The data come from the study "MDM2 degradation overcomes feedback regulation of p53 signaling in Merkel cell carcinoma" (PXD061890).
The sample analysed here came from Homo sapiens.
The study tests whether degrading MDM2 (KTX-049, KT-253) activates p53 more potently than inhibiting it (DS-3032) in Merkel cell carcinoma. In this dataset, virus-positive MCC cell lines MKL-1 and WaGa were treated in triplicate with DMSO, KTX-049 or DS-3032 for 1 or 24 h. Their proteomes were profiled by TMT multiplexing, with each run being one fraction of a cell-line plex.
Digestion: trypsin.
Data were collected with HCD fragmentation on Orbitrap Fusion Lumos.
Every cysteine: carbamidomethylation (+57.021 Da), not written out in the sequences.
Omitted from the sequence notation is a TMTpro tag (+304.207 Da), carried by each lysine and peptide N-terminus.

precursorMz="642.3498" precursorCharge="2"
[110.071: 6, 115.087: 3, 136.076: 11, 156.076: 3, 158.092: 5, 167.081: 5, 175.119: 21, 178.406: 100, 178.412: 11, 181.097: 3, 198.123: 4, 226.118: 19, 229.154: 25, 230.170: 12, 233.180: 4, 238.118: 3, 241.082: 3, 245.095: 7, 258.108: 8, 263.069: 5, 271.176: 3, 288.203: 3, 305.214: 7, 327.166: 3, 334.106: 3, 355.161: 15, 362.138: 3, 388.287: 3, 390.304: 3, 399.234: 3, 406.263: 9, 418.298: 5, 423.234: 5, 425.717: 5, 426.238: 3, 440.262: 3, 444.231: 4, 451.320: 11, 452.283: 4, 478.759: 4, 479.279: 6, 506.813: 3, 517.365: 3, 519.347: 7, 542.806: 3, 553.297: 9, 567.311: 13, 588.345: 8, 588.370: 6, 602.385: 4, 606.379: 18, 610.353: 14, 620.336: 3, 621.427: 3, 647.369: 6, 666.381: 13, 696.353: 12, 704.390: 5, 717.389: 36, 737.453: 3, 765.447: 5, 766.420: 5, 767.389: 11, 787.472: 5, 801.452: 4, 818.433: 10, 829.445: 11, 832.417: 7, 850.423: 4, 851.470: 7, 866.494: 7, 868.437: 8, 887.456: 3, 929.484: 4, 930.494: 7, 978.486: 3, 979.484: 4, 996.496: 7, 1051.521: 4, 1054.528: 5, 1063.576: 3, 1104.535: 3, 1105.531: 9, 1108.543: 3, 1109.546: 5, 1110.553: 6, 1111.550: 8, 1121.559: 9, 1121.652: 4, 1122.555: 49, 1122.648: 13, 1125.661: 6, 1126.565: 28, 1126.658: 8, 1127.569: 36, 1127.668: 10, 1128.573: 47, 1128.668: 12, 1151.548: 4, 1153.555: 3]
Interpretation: FDEATQLR
Probability: 0.99
Mods: only the fixed ones
Chemical formula: C50[13C]7H91N13[15N]2O18
Calculated monoisotopic mass: 1282.6842 Da
Precursor error: +0.7 ppm
Explained intensity: 17%
Bonds covered: 7 of 7
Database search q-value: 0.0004
From protein: ATP-dependent 6-phosphofructokinase, liver type (PFKL, P17858)
Protein positions: 367-374
Species: Homo sapiens
Order not shown by the fragments: none
Labelled peaks: 175.119 (y1 +R), 288.203 (y2 +L), 588.345 (y5 +ATQ), 717.389 (y6 +E), 832.417 (y7 +D), 452.283 (b1 +F), 567.311 (b2 +D), 696.353 (b3 +E), 767.389 (b4 +A), 868.437 (b5 +T), 996.496 (b6 +Q), 158.092 (y1-NH3), 271.176 (y2-NH3), 399.234 (y3-NH3), 850.423 (b5-H2O), 978.486 (b6-H2O), 305.214 (intact tag)